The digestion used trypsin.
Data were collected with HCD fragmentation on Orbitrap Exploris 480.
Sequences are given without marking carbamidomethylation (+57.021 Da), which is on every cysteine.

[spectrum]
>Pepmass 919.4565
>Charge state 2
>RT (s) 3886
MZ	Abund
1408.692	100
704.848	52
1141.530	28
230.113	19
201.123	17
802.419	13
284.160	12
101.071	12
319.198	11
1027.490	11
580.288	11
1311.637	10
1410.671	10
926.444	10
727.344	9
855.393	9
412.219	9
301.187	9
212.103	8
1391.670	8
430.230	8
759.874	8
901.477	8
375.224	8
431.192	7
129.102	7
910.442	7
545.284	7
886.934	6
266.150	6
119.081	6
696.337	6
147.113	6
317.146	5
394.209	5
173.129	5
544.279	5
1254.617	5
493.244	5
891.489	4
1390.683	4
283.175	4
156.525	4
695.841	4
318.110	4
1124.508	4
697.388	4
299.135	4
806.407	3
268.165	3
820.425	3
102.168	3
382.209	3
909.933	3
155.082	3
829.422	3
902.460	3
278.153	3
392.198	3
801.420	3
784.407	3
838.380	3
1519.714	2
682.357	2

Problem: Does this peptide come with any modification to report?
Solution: No modification to report.

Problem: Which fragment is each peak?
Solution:
imm Q	101.071
y1-H2O	129.102
y1	147.113
internal PG	155.082
a2	173.129
b2	201.123
internal TQ-H2O	212.103
internal TQ	230.113
internal PGI	268.165
y2	278.153
b3-H2O	284.160
internal STQ-H2O	299.135
internal STQ	317.146
internal PGIN	382.209
y3	392.198
b4-H2O	412.219
b4	430.230
y4	493.244
y13-H2O²⁺	695.841
y13-NH3²⁺	696.337
b7	697.388
y13²⁺	704.848
y6	727.344
y14-H2O²⁺	759.874
y7-NH3	838.380
y8	926.444
y9	1027.490
y10-NH3	1124.508
y10	1141.530
y11	1254.617
y12	1311.637
y13-H2O	1390.683
y13-NH3	1391.670
y13	1408.692
y14-NH3	1519.714

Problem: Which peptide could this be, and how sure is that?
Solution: LSTQPGINTAQFSTNMK (prob. 0.99)

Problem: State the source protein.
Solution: S9 family peptidase (DWZ95_11420, A0A415N8J2, Bacteroides intestinalis), residues 426 to 442 (shared; other genes: 3).

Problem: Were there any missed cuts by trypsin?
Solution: It has none.

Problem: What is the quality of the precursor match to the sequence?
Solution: theoretical_mz=919.4593; error=-3.0 ppm.

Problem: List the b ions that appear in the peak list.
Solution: b2, b4 and b7.